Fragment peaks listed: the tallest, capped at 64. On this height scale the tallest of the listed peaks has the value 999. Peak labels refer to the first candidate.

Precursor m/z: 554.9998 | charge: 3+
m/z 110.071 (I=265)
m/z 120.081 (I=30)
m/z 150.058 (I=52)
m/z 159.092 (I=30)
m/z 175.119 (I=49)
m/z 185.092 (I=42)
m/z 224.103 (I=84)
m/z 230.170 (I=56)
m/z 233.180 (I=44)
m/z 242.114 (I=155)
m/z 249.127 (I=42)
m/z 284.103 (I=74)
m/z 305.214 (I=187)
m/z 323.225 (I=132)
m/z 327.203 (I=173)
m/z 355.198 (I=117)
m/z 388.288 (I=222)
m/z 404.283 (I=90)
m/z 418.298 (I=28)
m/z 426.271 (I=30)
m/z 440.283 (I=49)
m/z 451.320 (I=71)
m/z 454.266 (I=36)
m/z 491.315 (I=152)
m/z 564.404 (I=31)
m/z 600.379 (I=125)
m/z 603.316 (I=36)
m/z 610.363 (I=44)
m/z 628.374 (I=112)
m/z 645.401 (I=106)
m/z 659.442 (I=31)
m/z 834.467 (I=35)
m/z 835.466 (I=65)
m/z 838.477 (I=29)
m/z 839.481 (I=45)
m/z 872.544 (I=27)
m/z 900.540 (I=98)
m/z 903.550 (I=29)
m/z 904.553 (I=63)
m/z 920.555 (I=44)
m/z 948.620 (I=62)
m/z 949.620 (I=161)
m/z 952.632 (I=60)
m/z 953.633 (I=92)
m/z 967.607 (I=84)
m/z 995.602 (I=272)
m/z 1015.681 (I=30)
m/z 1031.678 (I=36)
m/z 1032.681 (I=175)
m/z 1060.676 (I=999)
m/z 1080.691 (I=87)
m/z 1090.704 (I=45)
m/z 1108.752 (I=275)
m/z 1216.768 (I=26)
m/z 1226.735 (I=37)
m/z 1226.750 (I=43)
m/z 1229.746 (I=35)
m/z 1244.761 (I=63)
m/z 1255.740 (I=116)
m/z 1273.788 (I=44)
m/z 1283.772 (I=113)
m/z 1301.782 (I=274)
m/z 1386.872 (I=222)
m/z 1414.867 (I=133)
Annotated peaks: 150.058 y1 +M, 249.127 y2 +V, 603.316 y6, 404.283 b1 +(+304.21)-V, 491.315 b2 +S, 628.374 b3 +H, 1060.676 b4 +K(+304.21), 1244.761 b6 +PS, 1301.782 b7 +G, 1414.867 b8 +L, 610.363 b3-H2O, 1226.750 b6-H2O, 1283.772 b7-H2O, 600.379 a3, 1032.681 a4, 1216.768 a6, 1273.788 a7, 1386.872 a8, 224.103 int. PSG-H2O, 242.114 int. PSG, 355.198 int. PSGL, 454.266 int. PSGLV, 110.071 Imm-H, 305.214 cleaved tag
Best hit: (+304.21)-VSHK(+304.21)PSGLVM 99%
Mods: a TMTpro tag on the N-terminus and a TMTpro tag on K4
Formula: C62[13C]14H129N15[15N]4O19S
Monoisotopic mass: 1661.9784 Da
Precursor error: -0.5 ppm
Intensity explained: 54%
Backbone bonds with an ion: 8 of 9
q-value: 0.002
Protein match: Dual specificity mitogen-activated protein kinase kinase 1 (Map2k1, Q01986)
Residues: 85-94
Taxon: Rattus norvegicus
Neutral mass: 1661.978 Da
Termini: one end was not made by the enzyme

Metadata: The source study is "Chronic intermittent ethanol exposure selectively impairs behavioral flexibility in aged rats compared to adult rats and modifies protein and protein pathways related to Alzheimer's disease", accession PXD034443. The sample was sourced from Rattus norvegicus. Digest: trypsin. For these measurements the instrument was Q Exactive HF.